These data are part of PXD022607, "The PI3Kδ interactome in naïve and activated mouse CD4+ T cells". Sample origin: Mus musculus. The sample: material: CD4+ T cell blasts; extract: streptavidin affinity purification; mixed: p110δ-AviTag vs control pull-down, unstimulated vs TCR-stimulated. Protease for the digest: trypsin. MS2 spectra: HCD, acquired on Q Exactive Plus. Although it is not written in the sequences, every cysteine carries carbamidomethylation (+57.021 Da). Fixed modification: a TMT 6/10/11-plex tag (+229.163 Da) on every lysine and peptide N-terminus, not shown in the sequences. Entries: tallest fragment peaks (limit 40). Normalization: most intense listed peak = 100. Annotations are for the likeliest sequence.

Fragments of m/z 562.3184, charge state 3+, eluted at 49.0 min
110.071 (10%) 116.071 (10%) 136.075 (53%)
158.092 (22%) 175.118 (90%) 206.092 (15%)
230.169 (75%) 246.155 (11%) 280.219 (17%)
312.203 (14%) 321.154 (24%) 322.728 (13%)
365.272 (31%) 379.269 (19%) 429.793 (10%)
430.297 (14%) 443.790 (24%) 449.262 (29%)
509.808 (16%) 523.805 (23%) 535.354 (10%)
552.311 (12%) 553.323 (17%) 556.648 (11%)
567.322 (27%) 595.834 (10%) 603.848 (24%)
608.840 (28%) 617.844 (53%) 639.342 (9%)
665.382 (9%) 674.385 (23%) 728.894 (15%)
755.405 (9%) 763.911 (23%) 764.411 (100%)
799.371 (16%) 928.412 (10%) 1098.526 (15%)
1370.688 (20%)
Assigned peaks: 136.075 (imm Y); 158.092 (y1-NH3); 175.118 (y1); 230.169 (intact tag); 321.154 (y2-NH3); 322.728 (b2²⁺); 379.269 (b3²⁺); 443.790 (b4²⁺); 523.805 (b5²⁺); 552.311 (y4); 556.648 (precursor-NH3³⁺); 567.322 (b6²⁺); 608.840 (b7-H2O²⁺); 617.844 (b7²⁺); 639.342 (y5); 665.382 (b8-H2O²⁺); 674.385 (b8²⁺); 799.371 (y6); 928.412 (y7); 1098.526 (y9)
Assignment: KGLECSTLYR (very strong)
Modifications: only the fixed ones; Calculated monoisotopic mass: 1683.9384 Da; Precursor mass error: -3.0 ppm; Intensity explained: 58%; Protein's organism: Mus musculus; Measured neutral mass: 1683.933 Da; Stretches of unproven order: none